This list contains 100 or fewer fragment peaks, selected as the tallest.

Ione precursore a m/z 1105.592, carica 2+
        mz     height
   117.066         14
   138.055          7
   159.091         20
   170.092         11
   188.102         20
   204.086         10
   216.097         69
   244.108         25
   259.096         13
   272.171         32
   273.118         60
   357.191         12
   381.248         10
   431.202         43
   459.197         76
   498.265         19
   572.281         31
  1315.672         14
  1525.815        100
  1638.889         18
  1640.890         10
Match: (cam)-SAGWIIPIGLLFC(cam)NLPEPR
Posterior probability: 0.40
Observed mass: 2209.169 Da
Marked peaks:
  117.066 a1
  159.091 imm. W
  188.102 a2
  216.097 b2
  244.108 internal GW
  272.171 y2
  273.118 b3
  357.191 internal GWI
  381.248 internal IPIG
  431.202 a4
  459.197 b4
  498.265 y4
  572.281 b5
  1315.672 y11
  1525.815 y13
  1638.889 y14

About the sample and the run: The sample was obtained from Rattus norvegicus. Experimental condition: method: nanoLC-MS/MS, data-dependent acquisition, label-free. The sample was digested using trypsin.